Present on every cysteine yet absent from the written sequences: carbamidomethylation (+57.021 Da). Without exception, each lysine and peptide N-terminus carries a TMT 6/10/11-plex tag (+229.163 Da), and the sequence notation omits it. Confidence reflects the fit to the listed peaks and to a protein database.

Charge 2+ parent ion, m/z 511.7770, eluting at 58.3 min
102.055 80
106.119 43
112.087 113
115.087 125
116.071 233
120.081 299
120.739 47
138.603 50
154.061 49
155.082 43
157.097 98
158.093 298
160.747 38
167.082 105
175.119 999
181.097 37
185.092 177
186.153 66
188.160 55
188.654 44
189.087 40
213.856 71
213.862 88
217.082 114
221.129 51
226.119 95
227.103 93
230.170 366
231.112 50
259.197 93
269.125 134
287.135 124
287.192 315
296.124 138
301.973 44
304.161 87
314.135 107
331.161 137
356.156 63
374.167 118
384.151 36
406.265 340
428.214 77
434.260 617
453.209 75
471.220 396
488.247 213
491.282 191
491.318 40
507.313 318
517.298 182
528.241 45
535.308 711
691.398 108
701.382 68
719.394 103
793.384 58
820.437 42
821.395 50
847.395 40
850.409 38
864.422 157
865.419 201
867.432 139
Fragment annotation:
175.119 → y1
535.308 → b3
434.260 → b2
471.220 → y4-NH3
230.170 → whole tag
406.265 → a2
507.313 → a3
287.192 → b1
120.081 → immonium F
158.093 → y1-NH3
488.247 → y4
517.298 → b3-H2O
185.092 → PS internal
296.124 → PSE-H2O internal
287.135 → y2-NH3
374.167 → y3-NH3
217.082 → SE internal
112.087 → immonium R-NH3
691.398 → a5
314.135 → PSE internal
167.082 → PS-H2O internal
719.394 → b5
157.097 → PS-CO internal
259.197 → a1
304.161 → y2
102.055 → immonium E
701.382 → b5-H2O
189.087 → SE-CO internal
First choice: GFTPSER - firm, 99%
PTMs: only the fixed ones
Molecular formula: C42[13C]4H72N11[15N]O14
Calculated monoisotopic mass: 1021.5395 Da
Precursor error: -0.1 ppm
Intensity explained: 70%
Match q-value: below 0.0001
Protein match: Protein krasavietz (kra, Q9VNE2)
Measured neutral mass: 1021.539 Da

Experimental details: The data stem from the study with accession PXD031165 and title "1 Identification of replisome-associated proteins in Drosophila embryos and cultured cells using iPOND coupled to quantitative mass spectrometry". Biological source: Drosophila melanogaster. Sample conditions: material: whole embryos; time: 3-5 h after egg laying (post-MZT); extract: iPOND streptavidin pull-down of EdU-labelled nascent chromatin; multiplexed conditions: EdU pulse and thymidine chase replicates. Cleavage enzyme: trypsin. The fragments were produced by HCD.